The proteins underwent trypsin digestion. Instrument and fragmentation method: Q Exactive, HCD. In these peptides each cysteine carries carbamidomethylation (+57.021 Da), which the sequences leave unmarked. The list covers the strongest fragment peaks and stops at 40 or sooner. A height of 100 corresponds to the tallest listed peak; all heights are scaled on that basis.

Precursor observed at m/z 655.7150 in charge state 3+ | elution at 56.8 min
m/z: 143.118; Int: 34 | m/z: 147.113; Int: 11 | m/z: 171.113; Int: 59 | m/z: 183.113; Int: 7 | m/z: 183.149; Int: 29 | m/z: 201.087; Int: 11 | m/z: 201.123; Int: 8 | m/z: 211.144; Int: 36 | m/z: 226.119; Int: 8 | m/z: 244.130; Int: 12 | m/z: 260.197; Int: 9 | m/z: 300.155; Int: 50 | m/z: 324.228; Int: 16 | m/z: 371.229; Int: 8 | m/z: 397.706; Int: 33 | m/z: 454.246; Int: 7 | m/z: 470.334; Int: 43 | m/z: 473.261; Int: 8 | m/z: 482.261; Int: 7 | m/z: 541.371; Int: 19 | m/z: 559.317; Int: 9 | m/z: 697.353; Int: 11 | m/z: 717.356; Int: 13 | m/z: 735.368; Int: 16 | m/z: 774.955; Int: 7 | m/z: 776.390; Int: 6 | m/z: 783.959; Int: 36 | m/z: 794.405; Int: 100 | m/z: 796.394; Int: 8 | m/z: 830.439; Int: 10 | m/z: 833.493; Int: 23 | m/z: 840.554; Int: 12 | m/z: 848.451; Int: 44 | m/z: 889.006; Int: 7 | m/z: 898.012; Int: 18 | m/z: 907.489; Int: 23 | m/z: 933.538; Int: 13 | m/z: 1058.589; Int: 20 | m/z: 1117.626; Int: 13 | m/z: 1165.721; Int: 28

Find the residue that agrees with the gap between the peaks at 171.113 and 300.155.
Here the gap is 129.042, a match for glutamate (E) with its residue mass of 129.043.

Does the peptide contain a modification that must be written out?
Modifications to report: none.

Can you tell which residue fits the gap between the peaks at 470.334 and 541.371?
Here the gap is 71.037, a match for alanine (A) with its residue mass of 71.037.

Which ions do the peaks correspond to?
147.113 = y1, 260.197 = y2, 470.334 = y4, 541.371 = y5, 840.554 = y8, 1165.721 = y11, 783.959 = y15^2, 833.493 = y16^2, 898.012 = y17^2, 933.538 = y18^2, 171.113 = b2, 300.155 = b3, 774.955 = y15-H2O^2, 889.006 = y17-H2O^2, 143.118 = a2, 183.149 = internal PL-CO, 201.087 = internal AE, 211.144 = internal PL, 244.130 = internal DK, 324.228 = internal PLI, 371.229 = internal SVLA

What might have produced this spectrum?
  VAEVGTDKPVESVLAPLIK [very strong, 99%]

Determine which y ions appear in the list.
y1, y2, y4, y5, y8, y11, y15, y16, y17 and y18.

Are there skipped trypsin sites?
The peptide contains none.